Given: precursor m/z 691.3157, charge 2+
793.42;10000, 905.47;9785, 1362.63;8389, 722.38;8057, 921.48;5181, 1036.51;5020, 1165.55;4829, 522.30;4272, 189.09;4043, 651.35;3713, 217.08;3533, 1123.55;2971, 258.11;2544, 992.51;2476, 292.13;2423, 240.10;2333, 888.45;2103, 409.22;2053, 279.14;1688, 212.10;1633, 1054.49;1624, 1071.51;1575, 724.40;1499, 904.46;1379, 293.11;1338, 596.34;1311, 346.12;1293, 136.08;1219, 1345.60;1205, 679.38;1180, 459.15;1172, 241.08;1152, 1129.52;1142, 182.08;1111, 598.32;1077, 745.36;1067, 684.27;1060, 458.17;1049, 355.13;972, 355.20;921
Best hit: SEEDQAAELRAY
Estimated probability: 0.99
Modified residues: none; Precursor error: +0.8 ppm; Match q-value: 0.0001; Neutral mass: 1380.617 Da
Matched peaks: 136.08 (imm Y), 182.08 (y1), 189.09 (a2), 217.08 (b2), 346.12 (b3), 409.22 (y3), 522.30 (y4), 651.35 (y5), 722.38 (y6), 793.42 (y7), 904.46 (y8-NH3), 921.48 (y8), 1036.51 (y9), 1129.52 (b10), 1165.55 (y10)

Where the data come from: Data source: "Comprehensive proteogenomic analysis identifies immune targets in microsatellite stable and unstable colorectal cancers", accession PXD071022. The sample analysed here came from Homo sapiens. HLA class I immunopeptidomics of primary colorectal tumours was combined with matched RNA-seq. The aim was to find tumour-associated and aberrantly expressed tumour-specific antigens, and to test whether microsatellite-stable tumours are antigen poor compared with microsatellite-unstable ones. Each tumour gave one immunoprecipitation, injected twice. The sample: material: primary tumor tissue (sigmoid colon); clinical group: colon adenocarcinoma; extract: HLA class I peptides (W6/32 immunoprecipitation). These peptides were analyzed without prior protease digestion. Acquisition was done on Orbitrap Ascend.